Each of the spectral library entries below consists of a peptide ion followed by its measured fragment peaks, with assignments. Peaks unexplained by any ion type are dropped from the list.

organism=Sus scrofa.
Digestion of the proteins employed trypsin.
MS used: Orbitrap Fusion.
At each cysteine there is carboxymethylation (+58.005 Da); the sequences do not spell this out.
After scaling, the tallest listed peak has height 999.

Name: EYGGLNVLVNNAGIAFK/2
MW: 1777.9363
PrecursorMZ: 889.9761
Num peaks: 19
147.113 116 y1
265.119 164 a2
275.103 199 b2-18
294.183 181 y2
332.125 129 b3-18
365.221 298 y3
389.148 315 b4-18
441.246 108 LVNN internal
502.231 139 b5-18
535.326 215 y5
606.364 141 y6
617.265 153 b6-17
715.344 353 b7-18
720.406 145 y7
834.452 570 y8
933.521 719 y9
1046.602 999 y10
1145.669 269 y11
1259.710 461 y12
Certainty: high, 99%

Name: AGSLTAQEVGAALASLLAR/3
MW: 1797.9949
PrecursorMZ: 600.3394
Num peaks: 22
175.119 139 y1
200.103 57 AQ internal
201.125 47 SL internal
246.156 135 y2
359.243 185 y3
472.326 168 y4
559.359 728 y5
612.393 79 y6-18
630.396 999 y6
740.355 88 b8-18
743.479 297 y7
758.370 109 b8
814.521 195 y8
857.440 86 b9
896.456 90 b10-18
914.460 165 b10
942.575 208 y10
943.579 233 y10+i
967.479 70 b11-18
985.494 181 b11
1038.532 104 b12-18
1056.529 182 b12
Certainty: high, 99%

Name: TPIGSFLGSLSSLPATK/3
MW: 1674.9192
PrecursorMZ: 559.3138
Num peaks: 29
171.113 59 a2
173.129 127 SL-28 internal
201.124 57 SL internal
230.151 54 y2-18
248.162 148 y2
270.146 165 PAT internal
319.199 43 y3
398.243 82 y4-18
416.253 999 y4
438.239 51 b5-18
456.249 83 b5
511.327 50 y5-18
529.337 170 y5
575.321 43 a6
585.308 182 b6-18
603.317 293 b6
615.352 46 PIGSFL internal
616.369 421 y6
685.392 76 y7-18
698.392 76 b7-18
703.402 998 y7
716.402 104 b7
755.414 114 b8-18
773.424 137 b8
816.483 90 y8
842.445 422 b9-18
860.455 143 b9
942.528 73 y10-18
960.541 71 y10
Certainty: high, 99%

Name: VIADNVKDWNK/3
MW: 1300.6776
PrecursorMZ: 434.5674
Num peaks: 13
129.103 692 y1-18
130.087 256 y1-17
147.114 314 y1
185.166 999 a2
213.161 149 b2
261.158 171 y2
447.239 249 y3
452.242 160 y7^2
509.756 161 y8^2
545.272 355 y9^2
562.266 323 y4
690.362 518 y5
789.433 162 y6
Certainty: high, 99%

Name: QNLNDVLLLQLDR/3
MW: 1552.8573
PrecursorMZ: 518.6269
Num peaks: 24
175.119 368 y1
199.181 177 LL-28 internal
227.176 75 LL internal
228.135 60 NL internal
242.151 124 LQ internal
243.109 65 b2
290.147 97 y2
356.193 61 b3
403.232 319 y3
513.280 107 y4-18
514.266 159 y4-17
531.292 777 y4
567.253 212 b5-18
568.244 248 b5-17
585.267 230 b5
644.377 999 y5
666.326 146 b6-18
667.314 213 b6-17
684.336 237 b6
757.461 632 y6
779.407 74 b7-18
780.399 142 b7-17
797.425 162 b7
870.548 245 y7
Certainty: high, 99%